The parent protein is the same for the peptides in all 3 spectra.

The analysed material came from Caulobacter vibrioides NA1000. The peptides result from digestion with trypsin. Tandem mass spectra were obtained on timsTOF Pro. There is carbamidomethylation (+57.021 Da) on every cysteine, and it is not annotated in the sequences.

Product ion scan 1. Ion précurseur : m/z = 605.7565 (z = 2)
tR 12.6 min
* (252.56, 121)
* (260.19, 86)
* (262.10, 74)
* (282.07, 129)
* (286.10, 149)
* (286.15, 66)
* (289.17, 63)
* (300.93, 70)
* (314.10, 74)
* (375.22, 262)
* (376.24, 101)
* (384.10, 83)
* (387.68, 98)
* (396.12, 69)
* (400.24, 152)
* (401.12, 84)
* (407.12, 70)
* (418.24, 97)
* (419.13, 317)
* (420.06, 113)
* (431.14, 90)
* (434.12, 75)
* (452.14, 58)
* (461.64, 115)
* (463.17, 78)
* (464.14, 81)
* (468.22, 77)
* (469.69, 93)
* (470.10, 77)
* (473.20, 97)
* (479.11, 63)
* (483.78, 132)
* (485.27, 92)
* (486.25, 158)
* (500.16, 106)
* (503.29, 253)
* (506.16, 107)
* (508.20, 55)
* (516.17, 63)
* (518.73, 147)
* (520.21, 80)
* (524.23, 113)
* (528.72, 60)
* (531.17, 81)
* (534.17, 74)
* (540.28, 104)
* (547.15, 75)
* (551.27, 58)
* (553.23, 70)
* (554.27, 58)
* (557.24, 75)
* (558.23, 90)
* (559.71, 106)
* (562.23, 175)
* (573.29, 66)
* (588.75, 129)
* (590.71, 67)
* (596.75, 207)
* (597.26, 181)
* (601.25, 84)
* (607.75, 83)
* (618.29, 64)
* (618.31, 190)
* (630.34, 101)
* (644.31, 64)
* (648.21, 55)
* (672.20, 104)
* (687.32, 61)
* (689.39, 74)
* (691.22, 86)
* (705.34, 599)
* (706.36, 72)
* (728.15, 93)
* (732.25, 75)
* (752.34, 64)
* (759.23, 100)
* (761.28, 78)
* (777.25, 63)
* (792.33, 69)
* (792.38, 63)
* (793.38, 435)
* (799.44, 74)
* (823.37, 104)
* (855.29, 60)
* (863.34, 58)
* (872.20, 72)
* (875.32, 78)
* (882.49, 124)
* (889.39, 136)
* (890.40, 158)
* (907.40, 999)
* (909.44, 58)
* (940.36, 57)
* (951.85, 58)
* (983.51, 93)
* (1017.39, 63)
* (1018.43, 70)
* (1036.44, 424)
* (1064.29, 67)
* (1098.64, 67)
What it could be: {"SSQ[+0.9840]DSSDQDLK": 0.99}
Peak assignments: 260.19 is y2 | 375.22 is y3 | 503.29 is y4 | 618.31 is y5 | 705.34 is y6 | 792.38 is y7 | 907.40 is y8 | 1036.44 is y9 | 518.73 is y9²⁺ | 562.23 is y10²⁺ | 419.13 is b4 | 485.27 is y4-H2O | 486.25 is y4-NH3 | 387.68 is y7-H2O²⁺ | 889.39 is y8-H2O | 1018.43 is y9-H2O | 553.23 is y10-H2O²⁺ | 286.10 is b3-H2O | 596.75 is p-H2O²⁺

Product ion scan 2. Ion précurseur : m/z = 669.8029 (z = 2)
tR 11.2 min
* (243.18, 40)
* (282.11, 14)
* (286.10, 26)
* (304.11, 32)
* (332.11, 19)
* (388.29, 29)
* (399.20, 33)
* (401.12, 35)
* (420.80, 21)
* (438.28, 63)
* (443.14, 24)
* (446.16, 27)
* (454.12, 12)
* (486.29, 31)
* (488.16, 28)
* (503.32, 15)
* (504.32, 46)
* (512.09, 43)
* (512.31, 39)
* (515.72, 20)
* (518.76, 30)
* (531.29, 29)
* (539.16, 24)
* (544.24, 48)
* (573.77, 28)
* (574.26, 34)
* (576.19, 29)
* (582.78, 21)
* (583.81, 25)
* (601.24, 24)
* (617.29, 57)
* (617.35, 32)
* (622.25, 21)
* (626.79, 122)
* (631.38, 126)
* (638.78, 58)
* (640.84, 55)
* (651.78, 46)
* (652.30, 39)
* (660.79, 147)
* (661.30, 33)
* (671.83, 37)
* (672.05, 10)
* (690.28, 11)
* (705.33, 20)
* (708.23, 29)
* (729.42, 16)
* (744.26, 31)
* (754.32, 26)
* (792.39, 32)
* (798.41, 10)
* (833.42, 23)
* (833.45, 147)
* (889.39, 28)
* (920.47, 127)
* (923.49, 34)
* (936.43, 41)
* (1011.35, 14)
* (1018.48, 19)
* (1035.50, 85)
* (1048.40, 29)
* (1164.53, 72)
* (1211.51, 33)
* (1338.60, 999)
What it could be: {"SSQ[+0.9840]DSSDQDLKK": 0.99}
Peak assignments: 388.29 is y3 | 503.32 is y4 | 631.38 is y5 | 833.45 is y7 | 920.47 is y8 | 1035.50 is y9 | 1164.53 is y10 | 582.78 is y10²⁺ | 304.11 is b3 | 708.23 is b7 | 486.29 is y4-NH3 | 1018.48 is y9-NH3 | 573.77 is y10-H2O²⁺ | 574.26 is y10-NH3²⁺ | 617.29 is y11-H2O²⁺ | 286.10 is b3-H2O | 401.12 is b4-H2O | 488.16 is b5-H2O | 576.19 is b6-NH3 | 660.79 is p-H2O²⁺ | 661.30 is p-NH3²⁺ | 1338.60 is p | 332.11 is internal-SQ[+0.9840]D

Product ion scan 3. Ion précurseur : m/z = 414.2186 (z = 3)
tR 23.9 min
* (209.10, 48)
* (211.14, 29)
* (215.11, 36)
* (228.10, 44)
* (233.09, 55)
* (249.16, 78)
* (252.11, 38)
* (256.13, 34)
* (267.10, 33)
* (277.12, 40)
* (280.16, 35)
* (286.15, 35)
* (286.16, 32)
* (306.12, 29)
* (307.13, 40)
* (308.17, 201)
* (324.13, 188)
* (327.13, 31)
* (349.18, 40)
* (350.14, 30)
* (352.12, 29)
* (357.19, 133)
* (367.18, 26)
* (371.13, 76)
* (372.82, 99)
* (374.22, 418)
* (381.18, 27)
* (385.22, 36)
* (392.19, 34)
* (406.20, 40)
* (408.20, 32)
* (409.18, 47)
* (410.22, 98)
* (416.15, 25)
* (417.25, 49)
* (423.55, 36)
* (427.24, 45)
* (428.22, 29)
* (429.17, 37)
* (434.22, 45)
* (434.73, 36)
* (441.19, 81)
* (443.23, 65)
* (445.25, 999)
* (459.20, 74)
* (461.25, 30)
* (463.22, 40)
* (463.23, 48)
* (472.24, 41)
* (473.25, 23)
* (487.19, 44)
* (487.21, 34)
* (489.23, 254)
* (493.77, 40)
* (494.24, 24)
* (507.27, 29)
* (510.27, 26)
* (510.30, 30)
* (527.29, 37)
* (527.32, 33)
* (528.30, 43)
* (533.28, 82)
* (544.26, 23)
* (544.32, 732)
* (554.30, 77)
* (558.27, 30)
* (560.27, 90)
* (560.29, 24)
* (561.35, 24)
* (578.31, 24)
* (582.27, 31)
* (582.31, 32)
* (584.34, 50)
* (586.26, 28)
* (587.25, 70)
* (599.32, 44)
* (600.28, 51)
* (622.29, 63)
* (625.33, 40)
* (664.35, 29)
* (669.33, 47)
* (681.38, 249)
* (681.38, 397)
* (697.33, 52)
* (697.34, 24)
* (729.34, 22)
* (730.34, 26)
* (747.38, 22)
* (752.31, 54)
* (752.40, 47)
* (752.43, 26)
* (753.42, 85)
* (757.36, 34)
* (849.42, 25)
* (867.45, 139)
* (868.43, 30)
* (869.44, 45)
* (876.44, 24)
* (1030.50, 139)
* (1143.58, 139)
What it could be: {"PLYDAHVAAGAR": 0.99}
Peak assignments: 374.22 is y4 | 445.25 is y5 | 544.32 is y6 | 681.38 is y7 | 752.43 is y8 | 1030.50 is y10 | 1143.58 is y11 | 211.14 is b2 | 489.23 is b4 | 560.27 is b5 | 697.33 is b6 | 349.18 is b6²⁺ | 867.45 is b8 | 434.22 is b8²⁺ | 286.15 is y3-NH3 | 357.19 is y4-NH3 | 428.22 is y5-NH3 | 527.29 is y6-NH3 | 664.35 is y7-NH3 | 849.42 is b8-H2O | 669.33 is a6 | 209.10 is internal-AH | 308.17 is internal-AHV | 350.14 is internal-YDA | 463.22 is internal-LYDA

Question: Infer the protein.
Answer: aminomethyltransferase (gcvT, A0A0H3CD57).

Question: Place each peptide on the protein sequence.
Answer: SSQDSSDQDLK (2-12), SSQDSSDQDLKK (2-13), PLYDAHVAAGAR (15-26).

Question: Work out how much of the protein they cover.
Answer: Of 375 residues, they cover 24 (6%).